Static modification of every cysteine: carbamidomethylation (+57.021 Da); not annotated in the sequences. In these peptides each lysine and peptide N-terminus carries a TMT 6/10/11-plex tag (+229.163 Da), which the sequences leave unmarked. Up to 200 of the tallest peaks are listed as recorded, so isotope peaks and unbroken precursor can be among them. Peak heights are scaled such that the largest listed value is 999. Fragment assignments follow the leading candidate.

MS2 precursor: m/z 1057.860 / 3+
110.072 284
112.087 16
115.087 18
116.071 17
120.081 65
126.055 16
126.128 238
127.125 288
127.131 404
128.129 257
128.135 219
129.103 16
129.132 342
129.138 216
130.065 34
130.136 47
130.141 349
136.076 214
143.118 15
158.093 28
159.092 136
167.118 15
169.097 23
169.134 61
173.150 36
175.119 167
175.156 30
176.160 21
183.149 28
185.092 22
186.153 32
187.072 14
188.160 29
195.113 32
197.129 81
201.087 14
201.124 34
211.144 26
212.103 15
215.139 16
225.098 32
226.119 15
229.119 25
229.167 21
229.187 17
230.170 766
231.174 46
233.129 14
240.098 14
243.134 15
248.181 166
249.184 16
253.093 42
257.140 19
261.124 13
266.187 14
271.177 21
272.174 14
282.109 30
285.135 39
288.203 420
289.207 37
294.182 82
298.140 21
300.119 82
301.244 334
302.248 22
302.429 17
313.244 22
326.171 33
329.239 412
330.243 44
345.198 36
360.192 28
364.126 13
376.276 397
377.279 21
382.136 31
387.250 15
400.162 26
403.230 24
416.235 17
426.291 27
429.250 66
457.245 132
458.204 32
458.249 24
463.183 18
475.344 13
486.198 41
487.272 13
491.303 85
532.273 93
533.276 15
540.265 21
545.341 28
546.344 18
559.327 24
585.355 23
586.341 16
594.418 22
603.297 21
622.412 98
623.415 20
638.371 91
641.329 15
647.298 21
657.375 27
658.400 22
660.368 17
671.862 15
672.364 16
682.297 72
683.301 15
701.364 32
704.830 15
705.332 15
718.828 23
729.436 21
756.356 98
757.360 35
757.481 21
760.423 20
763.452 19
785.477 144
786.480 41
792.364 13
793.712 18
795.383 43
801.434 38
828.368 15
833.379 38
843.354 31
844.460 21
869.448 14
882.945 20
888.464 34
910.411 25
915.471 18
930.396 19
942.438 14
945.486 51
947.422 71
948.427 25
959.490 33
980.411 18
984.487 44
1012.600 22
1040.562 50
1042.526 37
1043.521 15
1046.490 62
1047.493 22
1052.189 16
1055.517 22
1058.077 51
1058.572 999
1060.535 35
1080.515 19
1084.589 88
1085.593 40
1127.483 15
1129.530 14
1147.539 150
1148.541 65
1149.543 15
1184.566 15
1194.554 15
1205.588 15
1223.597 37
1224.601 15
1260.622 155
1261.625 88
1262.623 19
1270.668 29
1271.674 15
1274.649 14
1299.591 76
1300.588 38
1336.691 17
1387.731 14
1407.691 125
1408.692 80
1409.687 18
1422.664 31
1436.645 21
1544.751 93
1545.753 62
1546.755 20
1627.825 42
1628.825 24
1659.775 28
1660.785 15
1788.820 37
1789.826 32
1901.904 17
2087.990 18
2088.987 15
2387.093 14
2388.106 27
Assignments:
- intact tag, 230.170
- y2, 288.203
- b1, 329.239
- tag reporter, 127.131
- tag reporter, 130.141
- tag reporter, 129.132
- a1, 301.244
- tag reporter, 127.125
- H immonium, 110.072
- tag reporter, 128.129
- tag reporter, 126.128
- tag reporter, 128.135
- tag reporter, 129.138
- Y immonium, 136.076
- y1, 175.119
- y10, 1260.622
- y9, 1147.539
- b5, 785.477
- W immonium, 159.092
- internal-PPVY, 457.245
- y11, 1407.691
- b4, 622.412
- y12, 1544.751
- y4, 532.273
- b8, 1084.589
- y10 iso1, 1261.625
- internal-PSD, 300.119
- internal-PPV, 294.182
- internal-PV, 197.129
- y11 iso1, 1408.692
- y7, 947.422
- F immonium, 120.081
- y9 iso1, 1148.541
- y12 iso1, 1545.753
- y8, 1046.490
- internal-PV-CO, 169.134
- tag reporter, 130.136
- intact tag iso1, 231.174
- b1 iso1, 330.243
- internal-DH, 253.093
- b12, 1627.825
- internal-PSDW, 486.198
- b5 iso1, 786.480
- b8 iso1, 1085.593
- internal-HF, 285.135
- y6, 833.379
- y2 iso1, 289.207
- y14, 1788.820
- internal-TV, 201.124
- internal-PP, 195.113
- y14 iso1, 1789.826
- internal-DH-CO, 225.098
- internal-EDH, 382.136
- internal-PSD-H2O, 282.109
- b9, 1270.668
- y13, 1659.775
- y1-NH3, 158.093
- internal-PVY, 360.192
- b2, 426.291
- y19 iso1, 2388.106
- internal-DHF, 400.162
- internal-DL, 229.119
- y7 iso1, 948.427
- b12 iso1, 1628.825
- y3, 403.230
- internal-PPVY iso1, 458.249
- a4, 594.418
- internal-PS, 185.092
- y8 iso1, 1047.493
- a1 iso1, 302.248
- a5, 757.481
- y5, 647.298
- y2-NH3, 271.177
- b13++, 882.945
- b4 iso1, 623.415
- y12 iso2, 1546.755
- y7-NH3, 930.396
- internal-HF-CO, 257.140
- y10 iso2, 1262.623
- internal-YPSD, 463.183
- y16, 2087.990
- y11 iso2, 1409.687
- y15, 1901.904
- precursor-NH3+++, 1052.189
- R-NH3 immonium, 112.087
- internal-IT, 215.139
- y9 iso2, 1149.543
- y4 iso1, 533.276
- b9 iso1, 1271.674
- internal-IE, 243.134
- y13 iso1, 1660.785
- y16 iso1, 2088.987
- internal-PP-CO, 167.118
- internal-PPVYPS, 641.329
- y9-H2O, 1129.530
- y19, 2387.093
- internal-YP-CO, 233.129
- internal-EDH-H2O, 364.126
- internal-YP, 261.124
Suggested sequence: VPPVYPSDWIEDHFITVNWDEDLR (almost certain, 99%)
Modifications: only the fixed ones
Molecular formula: C145[13C]4H212N33[15N]O43
Bond coverage: 20 of 23
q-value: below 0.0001
Observed mass: 3170.558 Da
Stretches of unproven order: P3-V4, P6-D8

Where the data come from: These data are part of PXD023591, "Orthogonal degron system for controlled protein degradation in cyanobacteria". The sample originates from Synechococcus elongatus PCC 7942 = FACHB-805. The study installs and optimizes an orthogonal degron system for inducible, controlled protein degradation in the cyanobacterium Synechococcus elongatus PCC 7942. Proteome-wide effects were assessed by TMT-labelled quantitative proteomics comparing uninduced cultures with cultures induced for 2 h and 4 h, three replicates each, all multiplexed in one run. Sample details: strain: PCC 7942; method: TMT labelling, nanoLC-MS/MS Q Exactive HF-X, HCD DDA; mixed conditions: uninduced, 2 h induced, 4 h induced degron system (3 replicates each). The proteins were cleaved with trypsin.